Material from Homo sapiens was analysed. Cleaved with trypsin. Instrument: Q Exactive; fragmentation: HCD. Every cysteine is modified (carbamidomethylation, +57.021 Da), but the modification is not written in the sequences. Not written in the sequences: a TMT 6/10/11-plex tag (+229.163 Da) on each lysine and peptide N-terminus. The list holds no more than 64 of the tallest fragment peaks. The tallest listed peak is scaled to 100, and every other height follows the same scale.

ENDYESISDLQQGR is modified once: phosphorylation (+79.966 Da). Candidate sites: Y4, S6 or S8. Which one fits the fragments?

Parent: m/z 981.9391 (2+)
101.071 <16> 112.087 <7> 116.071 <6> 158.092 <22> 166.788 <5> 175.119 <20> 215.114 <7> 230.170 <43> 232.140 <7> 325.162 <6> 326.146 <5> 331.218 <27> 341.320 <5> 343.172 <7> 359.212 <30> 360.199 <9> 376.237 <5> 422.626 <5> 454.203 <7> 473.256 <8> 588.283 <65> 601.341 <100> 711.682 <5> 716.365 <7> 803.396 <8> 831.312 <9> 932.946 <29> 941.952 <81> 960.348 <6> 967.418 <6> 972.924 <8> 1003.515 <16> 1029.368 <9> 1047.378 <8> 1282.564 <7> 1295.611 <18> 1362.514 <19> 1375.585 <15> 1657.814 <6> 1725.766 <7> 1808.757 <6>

Agreement with b4 at 831.312, b5 at 960.348 and y9 at 1003.515 is found for Y4 but not for S6. Judged by y7 at 803.396, b4 at 831.312 and y9 at 1003.515, the fit is to Y4 and not to S8. The modification is assigned to Y4: ENDY[Phospho]ESISDLQQGR.

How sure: near certain
Fragment ions: 101.071 imm Q; 112.087 imm R-NH3; 158.092 y1-NH3; 175.119 y1; 215.114 y2-NH3; 230.170 cleaved tag; 232.140 y2; 331.218 a1; 343.172 y3-NH3; 359.212 b1; 360.199 y3; 473.256 b2; 588.283 b3; 601.341 y5; 716.365 y6; 803.396 y7; 831.312 b4; 932.946 p-H3PO4^2; 960.348 b5; 972.924 p-H2O^2; 1003.515 y9; 1029.368 b6-H2O; 1047.378 b6; 1362.514 b9; 1375.585 y11